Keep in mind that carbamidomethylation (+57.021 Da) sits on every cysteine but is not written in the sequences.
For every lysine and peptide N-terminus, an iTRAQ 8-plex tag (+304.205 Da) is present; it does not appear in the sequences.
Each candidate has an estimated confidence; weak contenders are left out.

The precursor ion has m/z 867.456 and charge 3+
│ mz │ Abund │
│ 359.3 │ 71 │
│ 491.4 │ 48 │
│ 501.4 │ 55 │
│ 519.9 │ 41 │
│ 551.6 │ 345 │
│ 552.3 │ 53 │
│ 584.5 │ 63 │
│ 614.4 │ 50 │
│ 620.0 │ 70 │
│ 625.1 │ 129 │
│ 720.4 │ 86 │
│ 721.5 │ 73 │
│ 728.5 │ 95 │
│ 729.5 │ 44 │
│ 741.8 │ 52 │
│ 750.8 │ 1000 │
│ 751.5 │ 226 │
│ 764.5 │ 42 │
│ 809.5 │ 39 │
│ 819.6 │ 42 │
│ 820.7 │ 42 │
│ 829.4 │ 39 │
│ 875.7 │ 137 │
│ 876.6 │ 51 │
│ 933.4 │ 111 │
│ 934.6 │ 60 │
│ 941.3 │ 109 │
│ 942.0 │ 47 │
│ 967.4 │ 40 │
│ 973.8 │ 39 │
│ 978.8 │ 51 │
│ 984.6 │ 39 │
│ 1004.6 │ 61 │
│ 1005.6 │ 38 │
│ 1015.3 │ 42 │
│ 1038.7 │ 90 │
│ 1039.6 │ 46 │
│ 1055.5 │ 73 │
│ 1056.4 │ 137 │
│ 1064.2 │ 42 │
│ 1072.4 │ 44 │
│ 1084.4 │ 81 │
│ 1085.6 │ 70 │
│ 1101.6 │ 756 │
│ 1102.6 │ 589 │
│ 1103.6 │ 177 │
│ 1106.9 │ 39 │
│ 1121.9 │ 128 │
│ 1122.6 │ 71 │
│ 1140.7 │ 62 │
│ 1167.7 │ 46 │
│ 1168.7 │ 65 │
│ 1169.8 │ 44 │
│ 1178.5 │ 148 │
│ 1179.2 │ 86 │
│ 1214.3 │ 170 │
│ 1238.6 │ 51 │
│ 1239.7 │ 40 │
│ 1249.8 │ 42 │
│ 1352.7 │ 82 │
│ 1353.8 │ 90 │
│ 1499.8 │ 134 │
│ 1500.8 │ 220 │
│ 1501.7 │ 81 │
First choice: PVLNFYEANFPANVM[Oxidation]DVIAR (0.99)
Elemental formula: C112[13C]7H182N29[15N]O33S
Theoretical neutral mass: 2599.3411 Da
Intensity explained: 62%
Assignments: 359.3: y3, 720.4: y6, 819.6: y7, 933.4: y8, 1004.6: y9, 1101.6: y10, 551.6: y10++, 625.1: y11++, 501.4: b2, 614.4: b3, 728.5: b4, 875.7: b5, 1038.7: b6, 1167.7: b7, 1238.6: b8, 1352.7: b9, 1499.8: b10, 750.8: b10++, 941.3: b14++, 1121.9: b17++, 1178.5: b18++, 729.5: b4 iso1, 876.6: b5 iso1, 1039.6: b6 iso1, 1102.6: y10 iso1, 1239.7: b8 iso1

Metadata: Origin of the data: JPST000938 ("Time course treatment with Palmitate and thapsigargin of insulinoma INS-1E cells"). Organism: Rattus rattus. Conditions of this sample: material: INS-1E insulinoma cells; strain: INS-1E. The proteins underwent trypsin digestion. Spectra were acquired by CID fragmentation; the instrument was LTQ Orbitrap Velos. Fragment tolerance: 0.5 m/z.